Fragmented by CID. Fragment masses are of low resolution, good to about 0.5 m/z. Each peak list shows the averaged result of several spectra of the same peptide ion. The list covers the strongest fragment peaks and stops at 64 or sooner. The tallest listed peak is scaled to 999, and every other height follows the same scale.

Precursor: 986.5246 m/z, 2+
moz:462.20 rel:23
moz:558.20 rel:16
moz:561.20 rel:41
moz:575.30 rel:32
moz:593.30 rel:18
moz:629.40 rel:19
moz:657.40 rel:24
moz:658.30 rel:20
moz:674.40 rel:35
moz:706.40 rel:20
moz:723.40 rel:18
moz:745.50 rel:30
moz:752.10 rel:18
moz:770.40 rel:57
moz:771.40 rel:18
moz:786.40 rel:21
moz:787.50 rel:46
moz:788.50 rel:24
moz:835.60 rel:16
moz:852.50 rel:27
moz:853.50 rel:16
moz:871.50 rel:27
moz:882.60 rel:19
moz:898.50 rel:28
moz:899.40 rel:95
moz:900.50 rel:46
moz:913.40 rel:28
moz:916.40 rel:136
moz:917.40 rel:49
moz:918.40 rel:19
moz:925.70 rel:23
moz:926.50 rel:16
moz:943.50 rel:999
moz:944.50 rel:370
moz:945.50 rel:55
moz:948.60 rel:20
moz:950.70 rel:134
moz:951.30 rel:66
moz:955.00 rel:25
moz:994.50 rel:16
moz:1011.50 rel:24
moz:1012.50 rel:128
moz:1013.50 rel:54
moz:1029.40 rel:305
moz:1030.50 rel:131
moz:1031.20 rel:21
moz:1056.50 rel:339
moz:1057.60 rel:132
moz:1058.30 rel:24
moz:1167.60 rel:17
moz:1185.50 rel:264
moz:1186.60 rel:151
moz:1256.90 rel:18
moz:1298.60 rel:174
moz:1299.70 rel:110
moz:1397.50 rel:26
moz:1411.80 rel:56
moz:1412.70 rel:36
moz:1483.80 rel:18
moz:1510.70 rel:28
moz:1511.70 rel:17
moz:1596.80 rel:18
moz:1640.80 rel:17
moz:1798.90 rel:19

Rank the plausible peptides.
M[Oxidation]VENALLEIPTGLIEASR (prob. 0.99)

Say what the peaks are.
561.20,b5
575.30,y5
657.40,b6-NH3
674.40,b6
706.40,y13^2+
745.50,y7
770.40,b7-NH3
771.40,b7-NH3 13C
787.50,b7
788.50,b7 13C
898.50,b8-H2O
899.40,b8-NH3
900.50,b8-NH3 13C
916.40,b8
917.40,b8 13C
943.50,y9
944.50,y9 13C
1011.50,b9-H2O
1012.50,b9-NH3
1013.50,b9-NH3 13C
1029.40,b9
1030.50,b9 13C
1056.50,y10
1057.60,y10 13C
1185.50,y11
1186.60,y11 13C
1298.60,y12
1299.70,y12 13C
1397.50,b13
1411.80,y13
1412.70,y13 13C
1510.70,b14
1511.70,b14 13C

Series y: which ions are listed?
y5, y7, y9, y10, y11, y12 and y13.

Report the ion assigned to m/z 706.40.
You are looking at y13^2+ at m/z 706.40, which corresponds to the last 13 residues (LLEIPTGLIEASR), charge 2+.